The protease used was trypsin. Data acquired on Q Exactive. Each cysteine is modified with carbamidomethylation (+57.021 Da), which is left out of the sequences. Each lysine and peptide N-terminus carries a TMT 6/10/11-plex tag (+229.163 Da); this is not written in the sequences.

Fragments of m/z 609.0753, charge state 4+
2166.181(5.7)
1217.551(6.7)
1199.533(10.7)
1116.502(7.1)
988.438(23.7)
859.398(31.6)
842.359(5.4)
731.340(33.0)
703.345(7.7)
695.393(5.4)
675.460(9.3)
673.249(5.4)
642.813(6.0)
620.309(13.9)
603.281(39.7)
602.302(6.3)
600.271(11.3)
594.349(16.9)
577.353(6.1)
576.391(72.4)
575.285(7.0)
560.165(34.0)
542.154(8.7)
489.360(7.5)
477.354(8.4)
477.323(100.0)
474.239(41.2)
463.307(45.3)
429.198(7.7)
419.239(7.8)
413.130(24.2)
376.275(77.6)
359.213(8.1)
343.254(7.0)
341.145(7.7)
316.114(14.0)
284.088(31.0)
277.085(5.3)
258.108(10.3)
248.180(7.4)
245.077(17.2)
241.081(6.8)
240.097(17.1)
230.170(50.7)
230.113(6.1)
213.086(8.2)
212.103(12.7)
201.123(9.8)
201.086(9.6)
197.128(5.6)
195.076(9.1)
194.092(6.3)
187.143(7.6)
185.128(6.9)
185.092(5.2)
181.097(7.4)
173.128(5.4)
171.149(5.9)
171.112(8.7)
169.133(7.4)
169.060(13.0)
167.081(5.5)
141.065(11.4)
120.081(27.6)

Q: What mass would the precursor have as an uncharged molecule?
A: 2432.272 Da, obtained as 4 × (m/z − 1.00728).

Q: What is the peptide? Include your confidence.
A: EDEQQEQTIAEDLVVTK
Posterior probability: 99%

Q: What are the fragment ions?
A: 173.128 is VT-CO internal, 185.128 is IA internal, 201.086 is AE internal, 201.123 is VT internal, 212.103 is QT-H2O internal, 230.113 is QT internal, 230.170 is intact tag, 240.097 is EQ-H2O internal, 245.077 is DE internal, 258.108 is EQ internal, 316.114 is AED internal, 359.213 is b(1), 376.275 is y(1), 429.198 is IAED internal, 474.239 is b(2), 477.323 is y(2), 575.285 is a(3), 576.391 is y(3), 603.281 is b(3), 675.460 is y(4), 703.345 is a(4), 731.340 is b(4), 859.398 is b(5), 988.438 is b(6), 1116.502 is b(7), 1199.533 is b(8)-H2O, 1217.551 is b(8)